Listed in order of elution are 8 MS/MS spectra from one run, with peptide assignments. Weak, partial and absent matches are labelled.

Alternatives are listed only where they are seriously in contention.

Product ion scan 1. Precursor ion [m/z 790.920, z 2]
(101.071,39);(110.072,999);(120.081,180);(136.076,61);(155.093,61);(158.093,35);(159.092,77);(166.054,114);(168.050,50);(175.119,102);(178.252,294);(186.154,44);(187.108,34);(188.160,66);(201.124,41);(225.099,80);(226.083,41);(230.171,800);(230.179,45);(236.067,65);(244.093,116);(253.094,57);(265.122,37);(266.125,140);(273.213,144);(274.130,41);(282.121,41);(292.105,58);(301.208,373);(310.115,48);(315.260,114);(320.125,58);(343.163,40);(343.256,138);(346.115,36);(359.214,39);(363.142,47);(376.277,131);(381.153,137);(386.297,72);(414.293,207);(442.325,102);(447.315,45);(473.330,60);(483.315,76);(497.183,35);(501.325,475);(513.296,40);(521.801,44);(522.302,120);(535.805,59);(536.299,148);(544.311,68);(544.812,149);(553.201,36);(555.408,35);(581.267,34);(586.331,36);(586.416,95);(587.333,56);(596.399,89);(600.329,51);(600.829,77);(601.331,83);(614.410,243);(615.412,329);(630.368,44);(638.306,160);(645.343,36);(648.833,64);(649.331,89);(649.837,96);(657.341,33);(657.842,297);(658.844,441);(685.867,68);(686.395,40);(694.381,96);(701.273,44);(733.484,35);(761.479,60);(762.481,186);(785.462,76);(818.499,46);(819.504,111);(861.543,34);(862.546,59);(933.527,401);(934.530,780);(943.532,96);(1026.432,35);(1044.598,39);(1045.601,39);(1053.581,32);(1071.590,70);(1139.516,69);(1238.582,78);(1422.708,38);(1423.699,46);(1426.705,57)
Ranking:
- [TMT6plex]-IVIGESDYWNR - 0.55
Measured neutral mass: 1579.825 Da
Marked peaks: 175.12 = y1; 638.31 = y4; 1026.43 = y8; 1139.52 = y9; 1238.58 = y10; 343.26 = b1; 442.33 = b2; 555.41 = b3; 943.53 = b7; 158.09 = y1-17; 315.26 = a1; 136.08 = Imm-Y; 159.09 = Imm-W; 230.17 = whole tag

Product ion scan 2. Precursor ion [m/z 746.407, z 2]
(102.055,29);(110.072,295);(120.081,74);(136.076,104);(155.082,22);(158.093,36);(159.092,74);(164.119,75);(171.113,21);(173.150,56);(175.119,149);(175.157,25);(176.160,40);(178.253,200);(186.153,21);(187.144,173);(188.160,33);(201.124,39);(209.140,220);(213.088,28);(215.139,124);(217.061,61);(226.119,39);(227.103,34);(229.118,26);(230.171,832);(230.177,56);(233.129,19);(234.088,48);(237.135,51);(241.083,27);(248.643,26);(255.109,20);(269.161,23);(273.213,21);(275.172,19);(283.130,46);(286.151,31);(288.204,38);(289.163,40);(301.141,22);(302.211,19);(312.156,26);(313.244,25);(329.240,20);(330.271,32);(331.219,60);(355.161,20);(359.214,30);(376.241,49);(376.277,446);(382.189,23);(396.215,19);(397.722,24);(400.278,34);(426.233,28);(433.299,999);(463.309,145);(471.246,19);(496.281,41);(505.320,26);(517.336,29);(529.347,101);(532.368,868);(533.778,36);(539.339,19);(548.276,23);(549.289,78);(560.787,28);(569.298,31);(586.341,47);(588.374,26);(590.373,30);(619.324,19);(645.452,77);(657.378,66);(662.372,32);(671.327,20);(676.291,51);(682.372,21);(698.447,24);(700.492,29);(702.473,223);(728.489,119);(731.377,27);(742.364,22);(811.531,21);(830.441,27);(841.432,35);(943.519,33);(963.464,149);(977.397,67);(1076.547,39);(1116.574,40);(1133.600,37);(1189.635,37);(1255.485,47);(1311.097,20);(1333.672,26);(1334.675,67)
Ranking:
- [TMT6plex]-EW[Trp->Kynurenin]IGEDLLQR - 0.40
Measured neutral mass: 1490.799 Da
Marked peaks: 175.12 = y1; 529.35 = y4; 830.44 = y7; 943.52 = y8; 1133.60 = y9; 359.21 = b1; 549.29 = b2; 662.37 = b3; 963.46 = b6; 1076.55 = b7; 1189.64 = b8; 158.09 = y1-17; 286.15 = y2-17; 1116.57 = y9-17; 331.22 = a1; 102.06 = Imm-E; 159.09 = Imm-W; 230.17 = whole tag

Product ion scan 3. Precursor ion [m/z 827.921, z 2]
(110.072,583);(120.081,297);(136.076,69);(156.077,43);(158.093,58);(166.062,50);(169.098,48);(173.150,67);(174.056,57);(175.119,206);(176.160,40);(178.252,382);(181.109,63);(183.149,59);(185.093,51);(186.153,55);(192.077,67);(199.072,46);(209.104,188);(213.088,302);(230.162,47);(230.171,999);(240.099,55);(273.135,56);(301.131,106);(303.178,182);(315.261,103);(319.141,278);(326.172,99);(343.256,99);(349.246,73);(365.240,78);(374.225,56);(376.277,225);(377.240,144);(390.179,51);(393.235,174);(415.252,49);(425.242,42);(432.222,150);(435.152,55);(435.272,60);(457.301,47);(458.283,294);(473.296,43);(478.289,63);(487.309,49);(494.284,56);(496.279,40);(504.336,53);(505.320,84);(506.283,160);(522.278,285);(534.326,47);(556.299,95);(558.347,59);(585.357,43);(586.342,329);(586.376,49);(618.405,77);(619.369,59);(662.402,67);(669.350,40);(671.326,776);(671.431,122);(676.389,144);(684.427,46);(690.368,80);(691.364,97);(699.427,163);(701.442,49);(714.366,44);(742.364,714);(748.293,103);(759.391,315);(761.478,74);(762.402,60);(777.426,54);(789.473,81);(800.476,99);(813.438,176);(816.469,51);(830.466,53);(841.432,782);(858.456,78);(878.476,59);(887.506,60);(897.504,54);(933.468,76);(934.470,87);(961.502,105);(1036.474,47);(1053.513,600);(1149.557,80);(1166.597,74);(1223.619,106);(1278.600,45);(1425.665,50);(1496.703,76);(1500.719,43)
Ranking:
- [TMT6plex]-FELGLTW[Dioxidation]DEQR - 0.40
Measured neutral mass: 1653.827 Da
Marked peaks: 175.12 = y1; 303.18 = y2; 432.22 = y3; 1036.47 = y8; 1149.56 = y9; 1278.60 = y10; 377.24 = b1; 506.28 = b2; 619.37 = b3; 676.39 = b4; 789.47 = b5; 1223.62 = b8; 158.09 = y1-17; 748.29 = y5-17; 349.25 = a1; 478.29 = a2; 761.48 = a5; 120.08 = Imm-F; 230.17 = whole tag

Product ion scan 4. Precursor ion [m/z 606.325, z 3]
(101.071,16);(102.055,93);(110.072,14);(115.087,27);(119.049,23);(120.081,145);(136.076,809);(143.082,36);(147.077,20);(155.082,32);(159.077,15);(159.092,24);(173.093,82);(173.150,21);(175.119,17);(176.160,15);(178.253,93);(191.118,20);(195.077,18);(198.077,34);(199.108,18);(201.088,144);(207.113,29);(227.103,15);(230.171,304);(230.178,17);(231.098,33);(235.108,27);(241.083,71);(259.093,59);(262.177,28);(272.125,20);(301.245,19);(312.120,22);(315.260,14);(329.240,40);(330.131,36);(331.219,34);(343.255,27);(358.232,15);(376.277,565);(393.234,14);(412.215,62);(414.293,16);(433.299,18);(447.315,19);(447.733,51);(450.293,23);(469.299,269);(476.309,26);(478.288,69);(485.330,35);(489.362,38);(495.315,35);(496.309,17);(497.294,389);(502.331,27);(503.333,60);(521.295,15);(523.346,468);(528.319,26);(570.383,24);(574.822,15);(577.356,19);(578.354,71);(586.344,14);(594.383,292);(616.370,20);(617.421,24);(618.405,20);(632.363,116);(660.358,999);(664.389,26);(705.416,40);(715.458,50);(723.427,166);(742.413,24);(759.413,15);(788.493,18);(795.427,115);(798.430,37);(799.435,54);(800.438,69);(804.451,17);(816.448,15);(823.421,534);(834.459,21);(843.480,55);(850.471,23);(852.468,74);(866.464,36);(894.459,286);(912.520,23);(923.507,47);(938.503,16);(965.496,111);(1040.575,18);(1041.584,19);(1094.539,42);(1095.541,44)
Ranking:
- [TMT6plex]-D[Dehydrated]GIYYAAEEAFK[TMT6plex] - 0.85
Share of listed intensity explained: 79%; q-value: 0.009; Protein match: Major membrane immunogen, membrane-anchored lipoprotein (Dhaf_1503, B8FP30); Protein positions: 298-309; Species: Desulfitobacterium hafniense; Measured neutral mass: 1815.953 Da
Marked peaks: 376.28 = y1; 523.35 = y2; 262.18 = y2(2+); 594.38 = y3; 723.43 = y4; 852.47 = y5; 923.51 = y6; 497.29 = b3; 660.36 = b4; 823.42 = b5; 894.46 = b6; 965.50 = b7; 1094.54 = b8; 577.36 = y3-17; 705.42 = y4-18; 834.46 = y5-18; 469.30 = a3; 632.36 = a4; 795.43 = a5; 866.46 = a6; 115.09 = int AA-28; 143.08 = int AA; 173.09 = int AE-28; 201.09 = int AE; 207.11 = int YA-28; 231.10 = int EE-28; 235.11 = int YA; 241.08 = int EE-18; 259.09 = int EE; 272.13 = int AAE; 312.12 = int AEE-18; 330.13 = int AEE; 102.06 = Imm-E; 120.08 = Imm-F; 136.08 = Imm-Y; 230.17 = whole tag; 1095.54 = b8 M+1

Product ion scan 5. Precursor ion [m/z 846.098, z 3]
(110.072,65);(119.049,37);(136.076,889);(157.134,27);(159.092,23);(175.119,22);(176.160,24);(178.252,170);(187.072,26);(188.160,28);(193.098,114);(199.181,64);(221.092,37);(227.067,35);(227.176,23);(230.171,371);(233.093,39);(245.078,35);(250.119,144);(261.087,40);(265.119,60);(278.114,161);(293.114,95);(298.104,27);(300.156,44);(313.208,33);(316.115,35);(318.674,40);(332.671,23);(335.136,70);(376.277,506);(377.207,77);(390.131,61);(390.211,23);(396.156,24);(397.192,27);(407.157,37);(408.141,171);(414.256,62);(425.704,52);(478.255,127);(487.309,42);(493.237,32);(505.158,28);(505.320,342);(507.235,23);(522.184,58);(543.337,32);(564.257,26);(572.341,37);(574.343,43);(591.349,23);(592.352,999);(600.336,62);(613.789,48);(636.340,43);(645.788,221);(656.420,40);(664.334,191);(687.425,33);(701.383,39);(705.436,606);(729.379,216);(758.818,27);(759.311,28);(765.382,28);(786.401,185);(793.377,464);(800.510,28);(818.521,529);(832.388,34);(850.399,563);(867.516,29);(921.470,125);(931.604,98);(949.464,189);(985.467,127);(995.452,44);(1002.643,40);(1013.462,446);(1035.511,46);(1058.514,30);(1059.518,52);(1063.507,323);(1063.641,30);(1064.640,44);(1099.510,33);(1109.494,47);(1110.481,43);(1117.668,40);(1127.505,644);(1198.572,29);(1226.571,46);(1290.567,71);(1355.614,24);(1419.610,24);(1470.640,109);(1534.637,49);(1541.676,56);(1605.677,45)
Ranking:
- [TMT6plex]-M[Oxidation]TWEGYNYEDAILISEK[TMT6plex] - 0.99
Share of listed intensity explained: 86%; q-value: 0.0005; Protein match: DNA-directed RNA polymerase subunit beta (rpoB, B8G1V8); Protein positions: 666-682; Species: Desulfitobacterium hafniense; Measured neutral mass: 2535.272 Da
Marked peaks: 376.28 = y1; 505.32 = y2; 592.35 = y3; 705.44 = y4; 818.52 = y5; 931.60 = y6; 1002.64 = y7; 1117.67 = y8; 377.21 = b1; 478.26 = b2; 664.33 = b3; 793.38 = b4; 850.40 = b5; 1013.46 = b6; 1127.51 = b7; 1290.57 = b8; 1419.61 = b9; 1534.64 = b10; 1605.68 = b11; 487.31 = y2-18; 574.34 = y3-18; 687.43 = y4-18; 800.51 = y5-18; 414.26 = b2-64; 600.34 = b3-64; 729.38 = b4-64; 786.40 = b5-64; 832.39 = b5-18; 949.46 = b6-64; 995.45 = b6-18; 1063.51 = b7-64; 1109.49 = b7-18; 1110.48 = b7-17; 1226.57 = b8-64; 1355.61 = b9-64; 1470.64 = b10-64; 1541.68 = b11-64; 636.34 = a3; 765.38 = a4; 985.47 = a6; 1099.51 = a7; 187.07 = int EG; 193.10 = int GY-28; 199.18 = int IL-28; 221.09 = int GY; 227.07 = int ED-18; 227.18 = int IL; 245.08 = int ED; 250.12 = int YN-28; 265.12 = int YE-28; 278.11 = int YN; 293.11 = int YE; 298.10 = int EDA-18; 300.16 = int DAI; 316.12 = int EDA; 335.14 = int GYN; 390.13 = int YED-18; 407.16 = int NYE; 408.14 = int YED; 522.18 = int NYED; 136.08 = Imm-Y; 159.09 = Imm-W; 230.17 = whole tag

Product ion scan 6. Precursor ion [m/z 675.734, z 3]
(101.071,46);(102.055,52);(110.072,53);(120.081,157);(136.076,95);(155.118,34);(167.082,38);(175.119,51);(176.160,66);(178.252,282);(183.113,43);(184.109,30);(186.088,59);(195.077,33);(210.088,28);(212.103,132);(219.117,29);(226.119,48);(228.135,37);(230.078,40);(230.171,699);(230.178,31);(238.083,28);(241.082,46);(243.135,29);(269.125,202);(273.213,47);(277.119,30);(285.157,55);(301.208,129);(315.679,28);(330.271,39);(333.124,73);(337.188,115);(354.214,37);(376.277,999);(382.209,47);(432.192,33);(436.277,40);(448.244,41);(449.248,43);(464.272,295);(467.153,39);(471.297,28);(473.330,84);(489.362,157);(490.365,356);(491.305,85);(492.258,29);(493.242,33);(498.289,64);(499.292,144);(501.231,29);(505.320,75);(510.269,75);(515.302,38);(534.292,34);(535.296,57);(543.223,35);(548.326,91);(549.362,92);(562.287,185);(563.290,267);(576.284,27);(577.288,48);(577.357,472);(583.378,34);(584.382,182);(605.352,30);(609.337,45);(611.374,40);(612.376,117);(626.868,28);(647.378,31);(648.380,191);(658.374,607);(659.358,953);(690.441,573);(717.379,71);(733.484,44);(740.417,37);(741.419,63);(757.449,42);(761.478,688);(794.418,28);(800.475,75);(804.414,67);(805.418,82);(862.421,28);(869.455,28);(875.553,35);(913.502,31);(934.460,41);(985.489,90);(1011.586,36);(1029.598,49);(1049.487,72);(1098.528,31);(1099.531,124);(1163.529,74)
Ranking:
- [TMT6plex]-AYLALYREWRPK[TMT6plex] as its M+1 isotope - 0.95
Share of listed intensity explained: 32%; Protein match: DNA-directed DNA polymerase (Dhaf_0050, B8FY14); Protein positions: 2-13; Species: Desulfitobacterium hafniense; Measured neutral mass: 2024.180 Da (M+1 peak)
Marked peaks: 376.28 = y1; 473.33 = y2; 301.21 = b1; 464.27 = b2; 577.36 = b3; 761.48 = b5; 605.35 = b8(2+); 273.21 = a1; 436.28 = a2; 549.36 = a3; 733.48 = a5; 102.06 = Imm-E; 136.08 = Imm-Y; 230.17 = whole tag

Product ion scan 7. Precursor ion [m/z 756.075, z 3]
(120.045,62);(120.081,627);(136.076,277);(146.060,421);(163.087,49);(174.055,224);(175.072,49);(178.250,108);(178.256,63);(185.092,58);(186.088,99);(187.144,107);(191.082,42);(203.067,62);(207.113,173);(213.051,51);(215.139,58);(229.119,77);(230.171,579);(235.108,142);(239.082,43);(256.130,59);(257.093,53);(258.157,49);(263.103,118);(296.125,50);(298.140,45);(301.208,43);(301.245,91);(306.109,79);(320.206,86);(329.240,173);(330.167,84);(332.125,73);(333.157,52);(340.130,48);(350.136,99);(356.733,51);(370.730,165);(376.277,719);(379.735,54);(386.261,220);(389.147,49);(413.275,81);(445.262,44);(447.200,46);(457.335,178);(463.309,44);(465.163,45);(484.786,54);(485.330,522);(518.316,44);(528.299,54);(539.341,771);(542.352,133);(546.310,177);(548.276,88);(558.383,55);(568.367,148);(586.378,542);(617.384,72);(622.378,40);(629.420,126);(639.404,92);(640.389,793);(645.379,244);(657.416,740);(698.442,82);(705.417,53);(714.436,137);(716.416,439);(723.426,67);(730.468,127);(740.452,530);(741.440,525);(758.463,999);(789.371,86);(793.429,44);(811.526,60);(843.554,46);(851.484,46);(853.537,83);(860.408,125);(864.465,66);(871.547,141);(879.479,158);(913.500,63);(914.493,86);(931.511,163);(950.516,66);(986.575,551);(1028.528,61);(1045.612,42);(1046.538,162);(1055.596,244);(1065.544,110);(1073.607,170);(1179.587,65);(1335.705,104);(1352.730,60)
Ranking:
- [TMT6plex]-VGVTATIDSFDW[Trp->Kynurenin]TTYK[TMT6plex] - 0.90
Share of listed intensity explained: 72%; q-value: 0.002; Protein match: 4-phytase (Dhaf_0453, B8G1Z7); Protein positions: 397-412; Species: Desulfitobacterium hafniense; Measured neutral mass: 2265.203 Da
Marked peaks: 376.28 = y1; 539.34 = y2; 640.39 = y3; 741.44 = y4; 931.51 = y5; 1046.54 = y6; 329.24 = b1; 386.26 = b2; 485.33 = b3; 586.38 = b4; 657.42 = b5; 758.46 = b6; 871.55 = b7; 986.58 = b8; 1073.61 = b9; 1335.71 = b11; 622.38 = y3-18; 723.43 = y4-18; 913.50 = y5-18; 914.49 = y5-17; 1028.53 = y6-18; 568.37 = b4-18; 639.40 = b5-18; 740.45 = b6-18; 853.54 = b7-18; 1055.60 = b9-18; 301.25 = a1; 457.34 = a3; 558.38 = a4; 629.42 = a5; 730.47 = a6; 843.55 = a7; 1045.61 = a9; 175.07 = int DS-28; 187.14 = int TI-28; 203.07 = int DS; 207.11 = int SF-28; 215.14 = int TI; 229.12 = int ID; 235.11 = int SF; 263.10 = int FD; 306.11 = int DW[Trp->Kynurenin]; 330.17 = int TID; 332.13 = int DSF-18; 350.14 = int DSF; 465.16 = int DSFD; 120.08 = Imm-F; 136.08 = Imm-Y; 230.17 = whole tag

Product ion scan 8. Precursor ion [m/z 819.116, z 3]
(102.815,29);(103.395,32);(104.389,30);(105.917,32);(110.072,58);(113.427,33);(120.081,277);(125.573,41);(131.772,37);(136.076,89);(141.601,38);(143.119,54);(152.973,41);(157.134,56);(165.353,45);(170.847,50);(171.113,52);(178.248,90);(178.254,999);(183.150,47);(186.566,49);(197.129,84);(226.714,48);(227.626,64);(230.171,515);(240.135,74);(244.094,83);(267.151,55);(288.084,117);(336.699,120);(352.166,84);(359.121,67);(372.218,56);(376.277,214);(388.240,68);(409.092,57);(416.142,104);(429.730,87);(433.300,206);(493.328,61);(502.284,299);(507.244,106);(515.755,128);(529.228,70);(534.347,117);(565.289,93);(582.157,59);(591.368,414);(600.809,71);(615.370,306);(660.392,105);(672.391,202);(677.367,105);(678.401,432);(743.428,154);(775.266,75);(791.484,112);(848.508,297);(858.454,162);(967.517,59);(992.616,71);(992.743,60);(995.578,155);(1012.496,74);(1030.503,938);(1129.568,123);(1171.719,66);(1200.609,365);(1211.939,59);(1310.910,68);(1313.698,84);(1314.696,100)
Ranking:
- [TMT6plex]-SANIGADGDVALFFGLSGTGK[TMT6plex] - 0.99
Share of listed intensity explained: 63%; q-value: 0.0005; Protein match: Phosphoenolpyruvate carboxykinase (ATP) (pckA, B8FZX0); Protein positions: 205-225; Species: Desulfitobacterium hafniense; Measured neutral mass: 2454.326 Da
Marked peaks: 376.28 = y1; 433.30 = y2; 534.35 = y3; 591.37 = y4; 678.40 = y5; 791.48 = y6; 848.51 = y7; 995.58 = y8; 388.24 = b2; 502.28 = b3; 615.37 = b4; 672.39 = b5; 743.43 = b6; 858.45 = b7; 1030.50 = b9; 1129.57 = b10; 1200.61 = b11; 1313.70 = b12; 660.39 = y5-18; 1012.50 = b9-18; 143.12 = int IG-28; 171.11 = int IG; 244.09 = int GAD; 288.08 = int DGD; 352.17 = int FFG; 359.12 = int ADGD; 120.08 = Imm-F; 230.17 = whole tag; 1314.70 = b12 M+1

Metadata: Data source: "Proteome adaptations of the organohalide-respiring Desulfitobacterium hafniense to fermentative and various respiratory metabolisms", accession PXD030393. Species of origin: Desulfitobacterium hafniense DCB-2. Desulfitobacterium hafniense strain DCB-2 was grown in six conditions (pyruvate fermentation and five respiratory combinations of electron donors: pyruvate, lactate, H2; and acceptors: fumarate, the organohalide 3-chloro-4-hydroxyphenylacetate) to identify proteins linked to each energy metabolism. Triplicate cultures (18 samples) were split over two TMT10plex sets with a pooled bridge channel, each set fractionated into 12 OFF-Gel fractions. Sample details: strain: DCB-2; material: cells; extract: OFF-Gel peptide fraction; fraction: 01. The proteins had been digested by trypsin. Tandem mass spectra were obtained on Orbitrap Fusion Lumos by means of HCD fragmentation.